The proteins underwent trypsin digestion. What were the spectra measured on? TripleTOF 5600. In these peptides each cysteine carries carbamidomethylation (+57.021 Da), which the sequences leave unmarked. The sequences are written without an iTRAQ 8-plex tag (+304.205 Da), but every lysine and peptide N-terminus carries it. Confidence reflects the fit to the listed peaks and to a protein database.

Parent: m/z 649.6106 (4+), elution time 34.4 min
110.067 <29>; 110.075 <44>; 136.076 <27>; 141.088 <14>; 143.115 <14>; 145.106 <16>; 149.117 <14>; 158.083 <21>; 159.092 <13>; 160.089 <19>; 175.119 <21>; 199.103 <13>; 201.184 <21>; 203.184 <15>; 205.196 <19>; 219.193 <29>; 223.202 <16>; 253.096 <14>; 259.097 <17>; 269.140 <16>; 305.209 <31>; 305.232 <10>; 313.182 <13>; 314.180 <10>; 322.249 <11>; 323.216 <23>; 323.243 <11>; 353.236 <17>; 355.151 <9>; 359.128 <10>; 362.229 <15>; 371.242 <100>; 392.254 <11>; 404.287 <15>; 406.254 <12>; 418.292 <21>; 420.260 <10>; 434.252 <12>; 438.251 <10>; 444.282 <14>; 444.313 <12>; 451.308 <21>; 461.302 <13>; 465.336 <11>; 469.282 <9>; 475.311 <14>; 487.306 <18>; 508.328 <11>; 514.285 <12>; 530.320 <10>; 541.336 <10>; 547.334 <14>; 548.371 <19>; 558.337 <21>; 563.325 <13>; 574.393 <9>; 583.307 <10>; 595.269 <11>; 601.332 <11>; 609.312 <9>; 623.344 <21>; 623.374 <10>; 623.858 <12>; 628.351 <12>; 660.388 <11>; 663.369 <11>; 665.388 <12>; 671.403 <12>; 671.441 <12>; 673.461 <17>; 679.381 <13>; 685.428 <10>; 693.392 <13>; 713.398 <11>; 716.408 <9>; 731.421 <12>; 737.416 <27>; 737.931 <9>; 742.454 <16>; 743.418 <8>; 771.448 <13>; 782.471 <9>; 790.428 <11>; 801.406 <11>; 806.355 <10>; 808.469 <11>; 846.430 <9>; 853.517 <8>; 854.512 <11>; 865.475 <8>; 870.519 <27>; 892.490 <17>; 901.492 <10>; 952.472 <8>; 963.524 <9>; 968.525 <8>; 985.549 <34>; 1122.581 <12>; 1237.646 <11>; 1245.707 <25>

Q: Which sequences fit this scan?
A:
* RIVITGDADIDHDQALAQAIR [99%]

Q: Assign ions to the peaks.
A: 175.119 y1 | 487.306 y4 | 530.320 b7^2 | 558.337 y5 | 574.393 b2 | 673.461 b3 | 737.416 b11^2 | 742.454 y7 | 870.519 y8 | 968.525 y9-NH3 | 985.549 y9 | 1122.581 y10 | 1237.646 y11 | 1245.707 b9

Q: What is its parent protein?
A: FERM domain-containing protein (EPB41L2, A0ABI7X4X9), residues 1002 to 1022.